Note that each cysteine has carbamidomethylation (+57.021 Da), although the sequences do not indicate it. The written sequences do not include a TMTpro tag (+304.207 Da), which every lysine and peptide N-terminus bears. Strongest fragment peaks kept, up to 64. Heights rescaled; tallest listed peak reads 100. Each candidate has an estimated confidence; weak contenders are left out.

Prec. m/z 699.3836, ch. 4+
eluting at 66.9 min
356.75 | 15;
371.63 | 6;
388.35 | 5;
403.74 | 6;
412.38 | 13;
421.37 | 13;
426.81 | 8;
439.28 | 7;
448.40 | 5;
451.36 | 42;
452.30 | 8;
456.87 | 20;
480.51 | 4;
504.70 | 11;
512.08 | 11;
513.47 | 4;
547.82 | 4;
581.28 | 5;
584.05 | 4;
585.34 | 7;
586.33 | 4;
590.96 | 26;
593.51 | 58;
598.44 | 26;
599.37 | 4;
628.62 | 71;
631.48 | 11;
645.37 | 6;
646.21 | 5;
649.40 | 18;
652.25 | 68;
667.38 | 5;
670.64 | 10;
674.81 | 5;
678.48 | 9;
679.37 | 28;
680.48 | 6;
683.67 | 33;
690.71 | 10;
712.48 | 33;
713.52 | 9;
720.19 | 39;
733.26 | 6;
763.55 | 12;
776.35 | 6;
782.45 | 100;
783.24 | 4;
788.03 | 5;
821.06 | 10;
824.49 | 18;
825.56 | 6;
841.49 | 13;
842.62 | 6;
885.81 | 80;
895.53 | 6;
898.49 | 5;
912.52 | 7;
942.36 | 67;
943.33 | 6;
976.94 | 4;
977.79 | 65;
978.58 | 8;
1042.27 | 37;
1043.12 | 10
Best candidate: KN[Deamidated]GLYPGVSDELAENM[Oxidation]K
Assignment confidence: near certain, 98%
Elemental formula: C104[13C]21H203N23[15N]6O39S | Theoretical neutral mass: 2793.5040 Da | Mass error: +0.5 ppm | Cleavages seen: 12 of 16
Assignments: 356.75 y3^2; 421.37 y4^2; 426.81 b2^2; 451.36 y1; 452.30 y1 isotope; 456.87 y5^2; 512.08 b4^2; 593.51 b5^2; 598.44 y2; 599.37 y2 isotope; 712.48 y3; 713.52 y3 isotope; 720.19 b8^2; 763.55 b9^2; 821.06 b10^2; 824.49 y4-17 or a2; 841.49 y4; 842.62 y4 isotope; 885.81 b11^2; 895.53 y5-17; 912.52 y5; 942.36 b12^2; 977.79 b13^2; 1042.27 b14^2

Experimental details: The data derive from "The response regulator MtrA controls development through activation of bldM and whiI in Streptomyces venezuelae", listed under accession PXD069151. Organism(s): Streptomyces venezuelae. Proteolytic enzyme: trypsin. MS instrument: Orbitrap Eclipse | fragmentation: CID. Fragment tolerance: 0.5 m/z.